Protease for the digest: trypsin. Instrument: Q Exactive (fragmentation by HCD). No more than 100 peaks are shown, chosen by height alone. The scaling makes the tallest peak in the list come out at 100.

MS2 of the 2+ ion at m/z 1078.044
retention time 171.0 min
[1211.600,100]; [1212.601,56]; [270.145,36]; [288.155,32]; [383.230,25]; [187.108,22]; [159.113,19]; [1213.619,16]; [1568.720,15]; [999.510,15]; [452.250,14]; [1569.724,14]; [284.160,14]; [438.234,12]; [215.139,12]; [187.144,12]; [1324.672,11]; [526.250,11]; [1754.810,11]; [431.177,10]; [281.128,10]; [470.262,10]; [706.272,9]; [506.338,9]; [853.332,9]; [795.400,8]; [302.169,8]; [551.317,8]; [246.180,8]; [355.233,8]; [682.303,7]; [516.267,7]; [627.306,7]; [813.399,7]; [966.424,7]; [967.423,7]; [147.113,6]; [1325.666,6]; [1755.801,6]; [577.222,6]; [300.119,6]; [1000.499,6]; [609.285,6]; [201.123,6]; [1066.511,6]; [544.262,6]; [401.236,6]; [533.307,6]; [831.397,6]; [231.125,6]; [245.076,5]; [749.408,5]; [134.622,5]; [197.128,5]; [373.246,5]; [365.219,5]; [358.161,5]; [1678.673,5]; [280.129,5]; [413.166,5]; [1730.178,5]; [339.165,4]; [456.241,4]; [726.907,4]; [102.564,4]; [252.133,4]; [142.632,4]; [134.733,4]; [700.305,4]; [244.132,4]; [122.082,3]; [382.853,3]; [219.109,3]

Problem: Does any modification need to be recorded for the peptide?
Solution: No, none.

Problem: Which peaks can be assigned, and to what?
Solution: 147.11 is y1, 246.18 is y2, 506.34 is y4, 749.41 is y6, 999.51 is y8, 1211.60 is y10, 1324.67 is y11, 1568.72 is y13, 1754.81 is y15, 187.11 is b2, 288.16 is b3, 401.24 is b4, 831.40 is b8, 270.15 is b3-18, 383.23 is b4-18, 470.26 is b5-18, 813.40 is b8-18, 159.11 is a2, 373.25 is a4, 187.14 is internal TI-28, 197.13 is internal TI-18, 201.12 is internal VT, 215.14 is internal TI, 245.08 is internal DE, 284.16 is internal TIS-18, 300.12 is internal PDS, 302.17 is internal TIS, 358.16 is internal DEI, 431.18 is internal SVDE, 577.22 is internal PDSYN, 1212.60 is y10 isotope, 1325.67 is y11 isotope, 1569.72 is y13 isotope, 1755.80 is y15 isotope

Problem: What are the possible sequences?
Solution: SVTISVDEIPDSYNEFLVK [very high, 99%]

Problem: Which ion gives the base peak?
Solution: The identity of the m/z 1211.600 peak is y10: the last 10 residues (PDSYNEFLVK), charge 1+.

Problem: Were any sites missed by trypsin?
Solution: Zero.

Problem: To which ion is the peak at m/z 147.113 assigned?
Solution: mz=147.113; ion=y1; description=the last residue (K), charge 1+